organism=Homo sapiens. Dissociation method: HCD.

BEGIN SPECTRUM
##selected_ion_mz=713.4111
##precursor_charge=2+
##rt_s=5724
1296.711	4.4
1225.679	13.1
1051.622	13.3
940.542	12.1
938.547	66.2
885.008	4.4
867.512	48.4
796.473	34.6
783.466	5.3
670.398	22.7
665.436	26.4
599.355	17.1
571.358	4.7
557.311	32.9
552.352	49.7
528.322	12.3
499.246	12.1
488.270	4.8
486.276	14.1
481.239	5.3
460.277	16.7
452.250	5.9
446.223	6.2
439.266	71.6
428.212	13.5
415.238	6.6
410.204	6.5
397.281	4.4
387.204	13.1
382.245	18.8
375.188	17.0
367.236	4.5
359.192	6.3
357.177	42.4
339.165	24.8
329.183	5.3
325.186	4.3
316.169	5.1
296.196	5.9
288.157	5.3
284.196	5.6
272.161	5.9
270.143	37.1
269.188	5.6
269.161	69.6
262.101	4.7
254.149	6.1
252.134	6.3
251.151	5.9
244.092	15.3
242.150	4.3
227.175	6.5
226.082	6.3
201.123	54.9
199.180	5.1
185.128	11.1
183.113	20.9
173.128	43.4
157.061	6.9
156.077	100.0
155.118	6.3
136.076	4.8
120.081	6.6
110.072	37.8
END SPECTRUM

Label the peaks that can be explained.
156.077: y1 +H
269.161: y2 +L
382.245: y3 +I
439.266: y4 +G
552.352: y5 +I
665.436: y6 +L
796.473: y7 +M
867.512: y8 +A
938.547: y9 +A
201.123: b2 +LS
288.157: b3 +S
375.188: b4 +S
488.270: b5 +L
251.151: y2-H2O
183.113: b2-H2O
270.143: b3-H2O
357.177: b4-H2O
173.128: a2
460.277: a5
185.128: internal LA
199.180: internal LI-CO
227.175: internal LI
244.092: internal SSS-H2O
254.149: internal SLA-H2O
262.101: internal SSS
272.161: internal SLA
284.196: internal LIG
316.169: internal AML
359.192: internal SSLA
387.204: internal LAAM
397.281: internal LIGI
415.238: internal MLIG
110.072: Imm-H

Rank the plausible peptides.
- LSSSLAAMLIGILH (confidence 0.99)

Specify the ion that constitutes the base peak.
m/z 156.077 is labelled y1, which refers to the last residue (H), charge 1+.

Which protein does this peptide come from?
Testis-expressed protein 10 (TEX10, Q9NXF1), residues 645 to 658.

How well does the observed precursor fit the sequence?
Against the calculated m/z of 713.4103, the error is +1.1 ppm.